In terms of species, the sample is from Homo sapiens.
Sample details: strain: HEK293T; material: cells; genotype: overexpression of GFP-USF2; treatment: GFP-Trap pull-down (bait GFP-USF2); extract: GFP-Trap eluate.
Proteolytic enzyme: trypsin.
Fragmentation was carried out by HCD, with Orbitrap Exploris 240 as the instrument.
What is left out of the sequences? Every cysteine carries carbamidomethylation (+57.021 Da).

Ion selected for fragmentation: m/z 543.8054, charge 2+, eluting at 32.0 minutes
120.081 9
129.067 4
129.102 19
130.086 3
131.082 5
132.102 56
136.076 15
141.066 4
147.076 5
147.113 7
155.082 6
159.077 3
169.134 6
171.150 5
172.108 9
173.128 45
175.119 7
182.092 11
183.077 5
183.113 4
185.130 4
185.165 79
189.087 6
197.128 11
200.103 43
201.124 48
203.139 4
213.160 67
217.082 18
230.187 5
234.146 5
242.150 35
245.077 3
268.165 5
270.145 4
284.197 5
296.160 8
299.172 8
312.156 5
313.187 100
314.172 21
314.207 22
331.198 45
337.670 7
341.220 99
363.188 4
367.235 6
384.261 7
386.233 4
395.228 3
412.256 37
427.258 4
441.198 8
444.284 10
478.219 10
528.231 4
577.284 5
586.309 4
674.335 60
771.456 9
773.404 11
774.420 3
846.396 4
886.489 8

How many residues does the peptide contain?
Peptide length = 10 residues.

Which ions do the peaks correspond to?
y1 147.11 | y2 234.15 | y3 363.19 | y4 478.22 | y5 577.28 | y6 674.34 | y6++ 337.67 | y7 773.40 | y8 886.49 | b2 201.12 | b3 314.21 | y1-H2O 129.10 | y1-NH3 130.09 | b2-H2O 183.11 | a2 173.13 | PVD internal 312.16 | PVDE internal 441.20 | PVDES internal 528.23

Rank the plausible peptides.
  SLLVPVDESK, almost certain

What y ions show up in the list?
y1, y2, y3, y4, y5, y6, y7 and y8.

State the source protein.
E3 ubiquitin-protein ligase MYCBP2 (MYCBP2, O75592), residues 2547 to 2556.

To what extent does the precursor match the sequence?
Computed m/z 543.8057, giving -0.5 ppm error.

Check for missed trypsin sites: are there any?
There are none.